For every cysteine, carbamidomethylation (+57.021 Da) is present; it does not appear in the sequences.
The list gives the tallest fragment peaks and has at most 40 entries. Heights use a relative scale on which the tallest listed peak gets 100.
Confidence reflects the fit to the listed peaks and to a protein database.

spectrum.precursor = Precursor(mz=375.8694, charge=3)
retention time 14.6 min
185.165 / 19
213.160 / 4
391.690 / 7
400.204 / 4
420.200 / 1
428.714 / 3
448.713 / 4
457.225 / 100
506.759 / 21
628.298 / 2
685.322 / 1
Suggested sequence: LVGGPGPCRGR - probable
Bonds covered: 4 of 10
Observed mass: 1124.586 Da
Order not shown by the fragments: P5-R11
Annotation: 457.23 = y9²⁺, 506.76 = y10²⁺, 185.17 = a2, 391.69 = y7-NH3²⁺, 400.20 = y7²⁺, 448.71 = y9-NH3²⁺, 213.16 = b2, 428.71 = y8²⁺, 628.30 = y5-NH3, 420.20 = y8-NH3²⁺, 685.32 = y6-NH3

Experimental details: Experimental condition: run type: standard. Fragmentation | HCD. Source: synthetic peptides.